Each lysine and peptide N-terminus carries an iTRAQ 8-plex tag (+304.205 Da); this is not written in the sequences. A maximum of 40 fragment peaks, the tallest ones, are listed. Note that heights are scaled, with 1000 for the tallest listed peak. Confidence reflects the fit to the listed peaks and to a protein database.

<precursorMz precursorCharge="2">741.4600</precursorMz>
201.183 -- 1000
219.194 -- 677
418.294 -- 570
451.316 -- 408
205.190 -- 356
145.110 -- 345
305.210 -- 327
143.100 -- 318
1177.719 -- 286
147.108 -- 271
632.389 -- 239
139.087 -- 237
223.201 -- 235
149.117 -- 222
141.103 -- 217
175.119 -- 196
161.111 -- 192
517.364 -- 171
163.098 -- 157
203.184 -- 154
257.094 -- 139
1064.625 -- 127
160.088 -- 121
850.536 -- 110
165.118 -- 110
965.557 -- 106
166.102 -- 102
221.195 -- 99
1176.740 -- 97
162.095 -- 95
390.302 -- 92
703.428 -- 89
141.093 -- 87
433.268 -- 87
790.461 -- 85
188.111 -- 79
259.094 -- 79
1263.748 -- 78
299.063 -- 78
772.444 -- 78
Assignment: LVDASIQK [0.99]
Molecular formula: C52[13C]14H116N16[15N]2O19
Monoisotopic mass: 1480.9075 Da
Matched intensity: 28%
Neutral mass: 1480.905 Da
Identified fragments:
201.183 -- 1000 <none>
219.194 -- 677 <none>
418.294 -- 570 <b1>
451.316 -- 408 <y1>
205.190 -- 356 <none>
145.110 -- 345 <none>
305.210 -- 327 <whole tag>
143.100 -- 318 <none>
1177.719 -- 286 <none>
147.108 -- 271 <none>
632.389 -- 239 <b3>
139.087 -- 237 <none>
223.201 -- 235 <none>
149.117 -- 222 <none>
141.103 -- 217 <none>
175.119 -- 196 <none>
161.111 -- 192 <none>
517.364 -- 171 <b2>
163.098 -- 157 <none>
203.184 -- 154 <none>
257.094 -- 139 <none>
1064.625 -- 127 <y7>
160.088 -- 121 <none>
850.536 -- 110 <y5>
165.118 -- 110 <none>
965.557 -- 106 <y6>
166.102 -- 102 <none>
221.195 -- 99 <none>
1176.740 -- 97 <none>
162.095 -- 95 <none>
390.302 -- 92 <a1>
703.428 -- 89 <b4>
141.093 -- 87 <none>
433.268 -- 87 <none>
790.461 -- 85 <b5>
188.111 -- 79 <none>
259.094 -- 79 <none>
1263.748 -- 78 <none>
299.063 -- 78 <none>
772.444 -- 78 <b5-18>

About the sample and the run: Sample origin: Acanthochromis polyacanthus. Conditions of this sample: material: whole brain; time: juvenile, 5 weeks old; extract: protein, tryptic peptides, SCX fractionated; mixed channels: control and elevated CO2 (short-term, long-term, inter-generational) for sensitive and tolerant parental phenotypes. The digestion used trypsin. The instrument used was Q Exactive HF.